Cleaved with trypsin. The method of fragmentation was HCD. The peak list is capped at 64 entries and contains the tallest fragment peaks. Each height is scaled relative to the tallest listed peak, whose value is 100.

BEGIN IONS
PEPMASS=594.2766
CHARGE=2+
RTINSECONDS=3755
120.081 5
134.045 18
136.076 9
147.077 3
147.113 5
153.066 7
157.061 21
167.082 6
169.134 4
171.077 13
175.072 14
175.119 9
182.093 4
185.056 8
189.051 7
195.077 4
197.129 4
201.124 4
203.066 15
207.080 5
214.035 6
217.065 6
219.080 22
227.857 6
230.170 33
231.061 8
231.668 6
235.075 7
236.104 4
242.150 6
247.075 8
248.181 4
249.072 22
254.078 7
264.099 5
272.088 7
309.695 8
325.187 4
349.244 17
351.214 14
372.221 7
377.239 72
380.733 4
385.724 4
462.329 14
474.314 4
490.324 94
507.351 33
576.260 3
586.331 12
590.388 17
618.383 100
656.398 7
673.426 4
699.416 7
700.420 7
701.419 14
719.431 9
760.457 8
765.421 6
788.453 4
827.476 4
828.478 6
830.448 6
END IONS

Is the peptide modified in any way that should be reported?
Yes, modified as follows: a TMT 6/10/11-plex tag on the N-terminus and oxidation on M4.

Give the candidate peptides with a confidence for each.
{"(+229.16)-FLQM(+15.99)SSDD": "almost certain, 99%"}

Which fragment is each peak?
120.081 (F immonium), 134.045 (y1), 147.077 (SS-CO internal), 157.061 (SS-H2O internal), 175.072 (SS internal), 185.056 (SD-H2O internal), 203.066 (SD internal), 207.080 (M(+15.99)S-CO internal), 217.065 (M(+15.99)S-H2O internal), 230.170 (intact tag), 231.061 (y2-H2O), 235.075 (M(+15.99)S internal), 242.150 (LQ internal), 249.072 (y2), 349.244 (a1), 377.239 (b1), 462.329 (a2), 490.324 (b2), 590.388 (a3), 618.383 (b3), 701.419 (b4-CH4SO), 765.421 (b4), 788.453 (b5-CH4SO)